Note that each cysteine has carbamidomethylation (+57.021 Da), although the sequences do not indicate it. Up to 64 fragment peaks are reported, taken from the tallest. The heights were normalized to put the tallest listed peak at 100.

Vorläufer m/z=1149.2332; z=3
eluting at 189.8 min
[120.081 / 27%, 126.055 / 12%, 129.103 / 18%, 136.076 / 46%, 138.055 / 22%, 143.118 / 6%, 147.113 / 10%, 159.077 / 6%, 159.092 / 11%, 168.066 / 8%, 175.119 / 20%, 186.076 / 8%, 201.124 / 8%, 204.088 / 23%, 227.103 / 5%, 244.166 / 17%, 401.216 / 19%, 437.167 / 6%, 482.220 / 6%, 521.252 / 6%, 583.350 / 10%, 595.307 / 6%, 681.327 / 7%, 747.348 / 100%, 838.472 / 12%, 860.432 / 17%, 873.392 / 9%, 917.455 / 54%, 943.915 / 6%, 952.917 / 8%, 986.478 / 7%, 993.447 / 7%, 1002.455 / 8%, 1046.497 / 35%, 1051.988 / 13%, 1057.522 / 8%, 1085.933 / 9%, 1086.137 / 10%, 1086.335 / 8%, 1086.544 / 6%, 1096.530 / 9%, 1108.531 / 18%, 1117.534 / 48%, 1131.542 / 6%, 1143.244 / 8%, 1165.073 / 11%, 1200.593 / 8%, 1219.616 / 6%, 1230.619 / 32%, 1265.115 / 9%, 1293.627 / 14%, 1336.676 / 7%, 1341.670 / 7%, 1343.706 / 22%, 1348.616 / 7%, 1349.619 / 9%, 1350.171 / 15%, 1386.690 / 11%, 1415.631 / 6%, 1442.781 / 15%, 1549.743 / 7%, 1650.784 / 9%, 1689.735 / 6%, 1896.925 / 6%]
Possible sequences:
#1 SAYDSTMQAMQHPQINTVVIIAEGIPENMTR [probable, 90%]
Formula: C146H237N41O49S3
Theoretical neutral mass: 3444.6476 Da
Precursor error: +8.8 ppm
Explained intensity: 60%
Backbone bonds with an ion: 14 of 30
From protein: ATP-citrate synthase (A0A8R2R5N8)
Location: 566-596
What each peak is:
Imm-Y: 136.076
b2: 159.077
y1: 175.119
internal TV: 201.124
internal PE: 227.103
b4: 437.167
y4: 521.252
y6: 747.348
y7: 860.432
y8: 917.455
b17-H2O^2: 943.915
b17^2: 952.917
b18-H2O^2: 993.447
b18^2: 1002.455
y9: 1046.497
b19^2: 1051.988
y29^3: 1096.530
b20^2: 1108.531
y10: 1117.534
b21^2: 1165.073
b22^2: 1200.593
y11: 1230.619
b23^2: 1265.115
b24^2: 1293.627
y12: 1343.706
b25^2: 1350.171
y13: 1442.781
b15: 1689.735

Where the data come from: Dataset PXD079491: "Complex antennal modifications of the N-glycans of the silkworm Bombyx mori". The sample was obtained from Bombyx mori. Conditions of this sample: extract: HILIC glycopeptide enrichment, trypsin in-solution digest. The proteins had been digested by trypsin. Instrument: Q Exactive HF; fragmentation: HCD.